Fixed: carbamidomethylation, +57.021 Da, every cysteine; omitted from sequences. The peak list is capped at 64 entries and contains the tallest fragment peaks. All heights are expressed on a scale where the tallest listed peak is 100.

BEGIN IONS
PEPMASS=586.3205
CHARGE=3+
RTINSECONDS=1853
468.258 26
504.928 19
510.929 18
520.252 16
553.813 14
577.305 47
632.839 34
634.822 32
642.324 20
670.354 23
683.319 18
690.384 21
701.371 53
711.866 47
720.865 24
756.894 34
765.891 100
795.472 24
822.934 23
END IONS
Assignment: ILEHYRPPFDATAVK, very high
Mods: none | Elemental formula: C82H125N21O22 | Monoisotopic mass: 1755.9308 Da | Error: +5.0 ppm | Bonds covered: 7 of 14 | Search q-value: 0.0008 | From protein: Glutamyl-tRNA(Gln) amidotransferase subunit A, chloroplastic/mitochondrial (GATA, Q9LI77) | Observed mass: 1755.940 Da
Peak labels: 510.929 -> y13³⁺; 577.305 -> b9²⁺; 632.839 -> y11²⁺; 634.822 -> b10²⁺; 670.354 -> b11²⁺; 701.371 -> y12²⁺; 711.866 -> b12-H2O²⁺; 720.865 -> b12²⁺; 756.894 -> y13-H2O²⁺; 765.891 -> y13²⁺

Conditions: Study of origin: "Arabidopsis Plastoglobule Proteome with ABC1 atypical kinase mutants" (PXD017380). The sample analysed here came from Arabidopsis thaliana. Thylakoids pelleted from leaf homogenate; plastoglobules released by sonication and floated on sucrose, lyophilized; SDS-PAGE, lanes cut into 7 or 9 slices, in-gel trypsin digestion; label-free nano-LC-MS/MS on Q Exactive. The digest was prepared with trypsin. The spectra were recorded on Q Exactive.